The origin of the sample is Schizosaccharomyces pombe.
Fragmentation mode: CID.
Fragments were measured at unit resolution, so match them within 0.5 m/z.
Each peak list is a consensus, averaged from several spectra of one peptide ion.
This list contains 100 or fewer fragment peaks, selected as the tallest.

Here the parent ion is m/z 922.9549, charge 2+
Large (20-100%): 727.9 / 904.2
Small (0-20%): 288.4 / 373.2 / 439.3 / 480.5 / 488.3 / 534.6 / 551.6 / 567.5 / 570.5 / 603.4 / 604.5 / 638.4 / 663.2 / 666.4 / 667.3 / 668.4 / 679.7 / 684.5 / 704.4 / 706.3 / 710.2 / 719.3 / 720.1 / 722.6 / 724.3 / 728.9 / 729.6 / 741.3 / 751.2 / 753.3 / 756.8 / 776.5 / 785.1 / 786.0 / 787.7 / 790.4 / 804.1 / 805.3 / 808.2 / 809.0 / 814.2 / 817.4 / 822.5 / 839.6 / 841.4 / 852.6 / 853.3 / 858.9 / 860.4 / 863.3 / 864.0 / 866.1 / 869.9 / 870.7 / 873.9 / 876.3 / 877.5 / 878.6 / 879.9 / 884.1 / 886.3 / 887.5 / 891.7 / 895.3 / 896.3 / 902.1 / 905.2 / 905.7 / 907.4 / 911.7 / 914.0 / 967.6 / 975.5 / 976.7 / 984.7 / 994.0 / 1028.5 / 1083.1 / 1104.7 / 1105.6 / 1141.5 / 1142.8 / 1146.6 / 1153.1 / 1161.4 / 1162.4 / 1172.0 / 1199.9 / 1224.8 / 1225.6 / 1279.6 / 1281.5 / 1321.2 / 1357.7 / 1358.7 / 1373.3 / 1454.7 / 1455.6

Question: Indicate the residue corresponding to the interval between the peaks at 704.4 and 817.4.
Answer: The separation is 113.0, consistent with leucine or isoleucine (L/I) at residue mass 113.1.

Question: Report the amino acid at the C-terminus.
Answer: Residue: arginine (R).

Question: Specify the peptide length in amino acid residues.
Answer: Number of residues: 17.

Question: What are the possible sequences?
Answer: {"EFNPPVGEASLTDAEIR": "confident, 99%"}

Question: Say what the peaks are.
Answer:
y14++: 727.9
y8: 904.2
y11: 1161.4
y15++: 785.1
y8 iso1: 905.2
b7: 741.3
y13 or b13: 1357.7
y11 iso1: 1162.4
y9: 975.5
y6: 704.4
y14: 1454.7
b7-NH3: 724.3
y14 iso1: 1455.6
b6-H2O: 666.4
y7: 817.4
b6: 684.5
b11: 1141.5
y5: 603.4
b12-NH3: 1225.6
b10: 1028.5

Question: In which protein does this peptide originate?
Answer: Putative zinc metalloproteinase C607.06c (SPAC607.06c, Q9US12), residues 417 to 433.

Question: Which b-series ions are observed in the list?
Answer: b6, b7, b10 and b11.

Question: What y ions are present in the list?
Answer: y5, y6, y7, y8, y9, y11, y14 and y15.

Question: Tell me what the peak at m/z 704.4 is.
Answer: The peak at m/z 704.4 belongs to y6, i.e. the last 6 residues (TDAEIR), charge 1+.